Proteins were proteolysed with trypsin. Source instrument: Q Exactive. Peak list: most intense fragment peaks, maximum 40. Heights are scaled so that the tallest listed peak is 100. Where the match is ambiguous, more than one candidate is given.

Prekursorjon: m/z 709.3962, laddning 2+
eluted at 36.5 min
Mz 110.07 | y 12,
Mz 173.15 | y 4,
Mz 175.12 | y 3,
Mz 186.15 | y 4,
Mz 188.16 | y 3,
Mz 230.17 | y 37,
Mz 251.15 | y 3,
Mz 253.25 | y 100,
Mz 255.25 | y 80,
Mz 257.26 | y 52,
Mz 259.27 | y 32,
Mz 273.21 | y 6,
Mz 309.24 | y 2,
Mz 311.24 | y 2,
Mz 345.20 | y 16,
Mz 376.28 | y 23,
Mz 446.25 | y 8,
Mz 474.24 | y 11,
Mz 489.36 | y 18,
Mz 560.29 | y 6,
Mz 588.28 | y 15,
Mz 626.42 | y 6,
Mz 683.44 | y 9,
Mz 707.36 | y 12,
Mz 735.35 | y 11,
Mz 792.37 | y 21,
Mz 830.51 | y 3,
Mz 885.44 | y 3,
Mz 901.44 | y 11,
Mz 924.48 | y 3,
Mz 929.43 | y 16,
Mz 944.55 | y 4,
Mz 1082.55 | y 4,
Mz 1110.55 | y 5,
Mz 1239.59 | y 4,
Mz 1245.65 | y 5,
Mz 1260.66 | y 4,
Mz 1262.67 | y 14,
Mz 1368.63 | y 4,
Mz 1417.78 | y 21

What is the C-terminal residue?
Lysine, K.

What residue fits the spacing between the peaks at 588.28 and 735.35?
A difference of 147.07 is observed; it matches phenylalanine (F), residue mass 147.07.

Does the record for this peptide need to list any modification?
Yes, specifically a TMT 6/10/11-plex tag on the N-terminus and a TMT 6/10/11-plex tag on K8.

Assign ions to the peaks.
376.28 is y1, 489.36 is y2, 626.42 is y3, 683.44 is y4, 830.51 is y5, 944.55 is y6, 345.20 is b1, 474.24 is b2, 588.28 is b3, 735.35 is b4, 792.37 is b5, 929.43 is b6, 446.25 is a2, 560.29 is a3, 707.36 is a4, 901.44 is a6, 1417.78 is precursor, 110.07 is immonium H, 230.17 is tag ion

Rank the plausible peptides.
1. [+229.1629]-DENFGHLK[+229.1629] (confidence 99%)

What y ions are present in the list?
y1, y2, y3, y4, y5 and y6.